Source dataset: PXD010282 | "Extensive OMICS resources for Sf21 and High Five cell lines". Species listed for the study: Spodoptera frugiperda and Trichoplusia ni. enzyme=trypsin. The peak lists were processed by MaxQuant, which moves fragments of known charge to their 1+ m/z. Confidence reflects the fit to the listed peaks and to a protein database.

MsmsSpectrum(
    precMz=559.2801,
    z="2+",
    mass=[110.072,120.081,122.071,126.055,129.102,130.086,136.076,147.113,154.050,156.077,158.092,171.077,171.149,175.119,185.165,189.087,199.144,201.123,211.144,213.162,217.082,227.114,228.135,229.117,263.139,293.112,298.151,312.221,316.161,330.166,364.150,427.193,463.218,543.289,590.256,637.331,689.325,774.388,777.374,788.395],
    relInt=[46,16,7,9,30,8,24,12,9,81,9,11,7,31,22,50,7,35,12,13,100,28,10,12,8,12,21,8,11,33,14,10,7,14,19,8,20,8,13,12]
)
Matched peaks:
b2: 217.082
y1: 156.077
a2: 189.087
imm(H): 110.072
b3: 330.166
y2: 227.114
imm(Y): 136.076
int(IV-CO): 185.165
y3: 298.151
y6: 689.325
y5: 590.256
int(YEA): 364.150
int(IV): 213.162
y7: 788.395
int(YE): 293.112
y4: 427.193
int(VY): 263.139
int(VV): 199.144
int(VYEA): 463.218
int(VV-CO): 171.149
Ranked matches: {"SEIVVYEAAH": "99%"}
Intensity explained: 66%
Cleavages seen: 8 of 9
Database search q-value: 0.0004
Observed mass: 1116.546 Da
Order not shown by the fragments: S1-E2